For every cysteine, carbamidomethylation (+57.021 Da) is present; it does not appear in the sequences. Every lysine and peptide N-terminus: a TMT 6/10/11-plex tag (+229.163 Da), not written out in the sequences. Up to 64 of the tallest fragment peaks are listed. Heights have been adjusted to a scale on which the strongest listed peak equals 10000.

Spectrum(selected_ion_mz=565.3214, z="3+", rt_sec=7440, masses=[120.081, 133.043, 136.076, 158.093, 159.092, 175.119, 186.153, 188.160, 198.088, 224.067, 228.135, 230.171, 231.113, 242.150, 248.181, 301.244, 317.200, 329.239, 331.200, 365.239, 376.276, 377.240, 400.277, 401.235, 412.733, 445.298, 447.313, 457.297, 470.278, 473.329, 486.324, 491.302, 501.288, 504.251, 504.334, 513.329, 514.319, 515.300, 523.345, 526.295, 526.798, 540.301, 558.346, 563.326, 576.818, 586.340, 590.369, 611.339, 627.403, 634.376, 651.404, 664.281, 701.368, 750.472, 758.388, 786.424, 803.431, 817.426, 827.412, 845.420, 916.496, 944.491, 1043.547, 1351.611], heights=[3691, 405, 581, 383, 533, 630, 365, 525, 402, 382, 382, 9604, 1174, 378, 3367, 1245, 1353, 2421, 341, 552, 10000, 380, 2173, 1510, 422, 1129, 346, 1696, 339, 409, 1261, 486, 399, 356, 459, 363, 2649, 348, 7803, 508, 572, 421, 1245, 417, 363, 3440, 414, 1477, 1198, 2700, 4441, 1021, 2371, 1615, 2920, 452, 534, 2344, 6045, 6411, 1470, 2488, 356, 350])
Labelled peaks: 120.081 [imm(F)]; 228.135 [internal-VQ]; 230.171 [tag ion]; 301.244 [a1]; 329.239 [b1]; 376.276 [y1]; 400.277 [b2]; 457.297 [b3]; 523.345 [y2]; 558.346 [a4]; 586.340 [b4]; 634.376 [y3-NH3]; 651.404 [y3]; 701.368 [b5]; 750.472 [y4]; 758.388 [b6]; 817.426 [a7]; 827.412 [b7-H2O]; 845.420 [b7]; 916.496 [a8]; 944.491 [b8]
ID: VAGQ(+0.98)DGSVVQFK
Probability: 0.99
Lower-ranked matches: none found
PTMs: deamidation on Q4 | Formula: C70[13C]8H126N16[15N]2O23 | Calculated monoisotopic mass: 1692.9452 Da | Precursor error: -1.7 ppm | Share of listed intensity explained: 72% | Bond coverage: 11 of 11 | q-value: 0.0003 | Order not shown by the fragments: none

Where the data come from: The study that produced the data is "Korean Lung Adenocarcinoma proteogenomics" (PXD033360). Organism(s): Homo sapiens. Recorded for this sample: material: lung tissue; clinical group: never-smoker lung adenocarcinoma without EGFR or ALK alteration; extract: tryptic peptides, high-pH reversed-phase fraction, global proteome; fraction: 12. Enzyme used for proteolysis: trypsin. Acquired on Q Exactive with HCD.